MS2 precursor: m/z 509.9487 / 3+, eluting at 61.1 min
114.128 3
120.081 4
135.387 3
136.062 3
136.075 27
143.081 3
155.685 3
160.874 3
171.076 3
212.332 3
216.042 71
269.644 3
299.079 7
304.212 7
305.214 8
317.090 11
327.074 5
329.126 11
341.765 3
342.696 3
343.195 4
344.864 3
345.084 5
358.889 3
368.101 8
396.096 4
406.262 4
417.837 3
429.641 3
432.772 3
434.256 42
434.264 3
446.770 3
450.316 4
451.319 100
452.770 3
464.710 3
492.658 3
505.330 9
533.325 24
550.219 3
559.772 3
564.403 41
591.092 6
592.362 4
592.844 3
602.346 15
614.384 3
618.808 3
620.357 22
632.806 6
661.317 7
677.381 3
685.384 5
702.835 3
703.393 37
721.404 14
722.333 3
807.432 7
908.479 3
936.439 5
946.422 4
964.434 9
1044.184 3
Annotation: y_1 (451.319) | y_2 (564.403) | y_3 (807.432) | y_4 (908.479) | b_1 (434.256) | b_2 (533.325) | b_3 (620.357) | b_4 (721.404) | b_5 (964.434) | b_3-H2O (602.346) | b_4-H2O (703.393) | b_5-H2O (946.422) | a_1 (406.262) | a_2 (505.330) | a_3 (592.362) | a_5 (936.439) | internal TY[Phospho]-CO (317.090) | internal TY[Phospho]-H2O (327.074) | internal TY[Phospho] (345.084) | imm. Y (136.075) | imm. Y(ph) (216.042) | intact tag (305.214)
Candidates:
1. [TMTpro]-EVSTY[Phospho]IK[TMTpro] (0.99)
Mass error: +0.0 ppm
Precursor neutral mass: 1526.824 Da
Order not fixed by the main ion series: none

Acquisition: Organism of origin: Homo sapiens. Conditions of this sample: strain: SU.86.86; material: pancreatic cancer cells. The sample was digested using trypsin. Data were collected with HCD fragmentation on Orbitrap Exploris 480.